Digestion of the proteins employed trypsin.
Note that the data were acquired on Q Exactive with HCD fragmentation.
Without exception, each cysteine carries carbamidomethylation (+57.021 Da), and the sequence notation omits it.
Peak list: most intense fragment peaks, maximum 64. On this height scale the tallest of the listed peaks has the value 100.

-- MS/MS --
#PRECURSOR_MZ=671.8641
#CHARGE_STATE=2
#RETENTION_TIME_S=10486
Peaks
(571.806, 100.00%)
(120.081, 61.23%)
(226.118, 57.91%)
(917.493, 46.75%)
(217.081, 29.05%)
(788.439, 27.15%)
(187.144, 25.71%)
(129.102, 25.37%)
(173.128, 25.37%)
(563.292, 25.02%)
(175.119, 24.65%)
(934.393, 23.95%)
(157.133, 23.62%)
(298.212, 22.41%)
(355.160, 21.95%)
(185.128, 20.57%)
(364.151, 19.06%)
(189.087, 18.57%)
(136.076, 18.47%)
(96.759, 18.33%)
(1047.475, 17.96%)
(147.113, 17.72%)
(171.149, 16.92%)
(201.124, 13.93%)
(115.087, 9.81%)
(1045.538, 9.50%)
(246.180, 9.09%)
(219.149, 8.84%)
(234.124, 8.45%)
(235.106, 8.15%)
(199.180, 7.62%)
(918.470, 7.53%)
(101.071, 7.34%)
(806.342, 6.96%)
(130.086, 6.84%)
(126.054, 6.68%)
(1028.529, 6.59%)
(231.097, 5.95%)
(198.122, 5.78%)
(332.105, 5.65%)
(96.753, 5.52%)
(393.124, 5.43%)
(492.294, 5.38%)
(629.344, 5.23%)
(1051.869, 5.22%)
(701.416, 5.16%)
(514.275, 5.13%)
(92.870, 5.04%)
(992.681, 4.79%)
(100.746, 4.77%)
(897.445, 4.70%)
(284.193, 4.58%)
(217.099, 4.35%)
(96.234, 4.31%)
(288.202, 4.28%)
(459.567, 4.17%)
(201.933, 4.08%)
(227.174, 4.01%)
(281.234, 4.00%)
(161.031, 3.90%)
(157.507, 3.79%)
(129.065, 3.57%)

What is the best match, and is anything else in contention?
LSPQESVENIVK
Posterior probability: 0.99
Alternatives: none in contention

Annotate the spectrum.
147.113: y(1)
246.180: y(2)
701.416: y(6)
788.439: y(7)
917.493: y(8)
1045.538: y(9)
571.806: y(10)++
201.124: b(2)
129.102: y(1)-H2O
130.086: y(1)-NH3
1028.529: y(9)-NH3
514.275: y(9)-H2O++
563.292: y(10)-NH3++
173.128: a(2)
355.160: internal PQE
101.071: imm(Q)

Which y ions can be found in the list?
y1, y2, y6, y7, y8, y9 and y10.